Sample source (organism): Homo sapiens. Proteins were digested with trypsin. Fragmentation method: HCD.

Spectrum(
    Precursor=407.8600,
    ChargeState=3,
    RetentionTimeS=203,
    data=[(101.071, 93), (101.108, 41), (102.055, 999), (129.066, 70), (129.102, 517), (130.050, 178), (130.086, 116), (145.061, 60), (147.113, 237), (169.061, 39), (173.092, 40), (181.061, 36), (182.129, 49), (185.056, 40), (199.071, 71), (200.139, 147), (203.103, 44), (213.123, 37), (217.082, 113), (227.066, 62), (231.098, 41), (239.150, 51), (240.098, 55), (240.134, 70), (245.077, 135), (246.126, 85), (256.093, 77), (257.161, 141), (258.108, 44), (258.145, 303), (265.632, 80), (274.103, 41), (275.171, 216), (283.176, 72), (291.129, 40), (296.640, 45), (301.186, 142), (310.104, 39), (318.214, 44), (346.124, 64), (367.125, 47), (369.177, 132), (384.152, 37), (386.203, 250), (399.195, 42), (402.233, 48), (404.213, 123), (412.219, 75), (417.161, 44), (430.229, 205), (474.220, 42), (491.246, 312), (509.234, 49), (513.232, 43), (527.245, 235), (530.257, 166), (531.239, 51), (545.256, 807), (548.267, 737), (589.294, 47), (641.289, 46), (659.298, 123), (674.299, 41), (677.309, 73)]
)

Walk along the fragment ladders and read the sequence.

Precursor record: m/z 407.8600 | charge 3+ | neutral mass 1220.558 Da.

y ions, from the C-terminus, starting at water plus a proton (19.018):
y1 147.113: +128.095 = K
y2 275.171: +128.058 = Q
y3 404.213: +129.042 = E
y4 491.246: +87.033 = S
y5 548.267: +57.021 = G
y6 677.309: +129.042 = E
From: last y ion; to: whole peptide (MH+); difference: 544.26 = a stretch that the mass alone does not identify

b series, read from the N-terminus, beginning at a proton (1.007):
b2 200.139: +199.132 = possibly A + K
b3 301.186: +101.047 = T
b4 430.229: +129.043 = E
b5 545.256: +115.027 = D
b6 674.299: +129.043 = E

These singly charged ions give only part of the sequence: <199.132>TEDEGSEQK.

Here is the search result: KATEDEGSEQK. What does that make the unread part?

Gap 199.132 -> KA (199.132)
Peptide mass: 1220.552 Da (calculated).

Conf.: near certain
What each peak is:
147.113: y_1
275.171: y_2
404.213: y_3
491.246: y_4
246.126: y_4^2
548.267: y_5
677.309: y_6
200.139: b_2
301.186: b_3
430.229: b_4
545.256: b_5
674.299: b_6
129.102: y_1-H2O
130.086: y_1-NH3
257.161: y_2-H2O
258.145: y_2-NH3
386.203: y_3-H2O
474.220: y_4-NH3
530.257: y_5-H2O
531.239: y_5-NH3
265.632: y_5-H2O^2
659.298: y_6-H2O
182.129: b_2-H2O
283.176: b_3-H2O
412.219: b_4-H2O
527.245: b_5-H2O
101.108: a_1
402.233: a_4
145.061: int(GS)
173.092: int(AT)
199.071: int(SE-H2O)
203.103: int(TE-CO)
217.082: int(SE)
227.066: int(ED-H2O)
231.098: int(TE)
240.098: int(EQ-H2O)
245.077: int(ED)
256.093: int(EGS-H2O)
258.108: int(EQ)
274.103: int(EGS)
346.124: int(TED)
417.161: int(ATED)
101.071: Imm-Q
102.055: Imm-E